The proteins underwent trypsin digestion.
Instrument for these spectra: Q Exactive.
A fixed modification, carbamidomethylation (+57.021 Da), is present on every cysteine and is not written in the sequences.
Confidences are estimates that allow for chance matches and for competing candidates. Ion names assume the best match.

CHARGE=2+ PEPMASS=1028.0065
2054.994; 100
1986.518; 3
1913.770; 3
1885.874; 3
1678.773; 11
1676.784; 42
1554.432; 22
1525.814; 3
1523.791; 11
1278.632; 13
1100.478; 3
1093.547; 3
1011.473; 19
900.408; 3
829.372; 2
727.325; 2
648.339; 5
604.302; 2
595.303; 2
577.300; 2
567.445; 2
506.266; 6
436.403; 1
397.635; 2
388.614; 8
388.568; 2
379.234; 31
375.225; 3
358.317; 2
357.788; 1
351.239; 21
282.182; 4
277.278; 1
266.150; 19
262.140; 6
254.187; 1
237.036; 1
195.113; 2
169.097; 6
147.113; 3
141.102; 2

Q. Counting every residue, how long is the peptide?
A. 20 amino acid residues.

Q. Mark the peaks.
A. 147.113 is y1 +K; 262.140 is y2 +D; 375.225 is y3 +L; 506.266 is y4 +M; 577.300 is y5 +A; 648.339 is y6 +A; 1676.784 is y16; 195.113 is b2 +PP; 266.150 is b3 +A; 379.234 is b4 +I; 1093.547 is b11; 1278.632 is b13 +NA; 351.239 is a4; 282.182 is PAI internal

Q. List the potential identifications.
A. PPAIPASTETQNAEAAMLDK
Confidence: high, 99%

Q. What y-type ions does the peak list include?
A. y1, y2, y3, y4, y5, y6 and y16.

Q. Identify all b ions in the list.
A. b2, b3, b4, b11 and b13.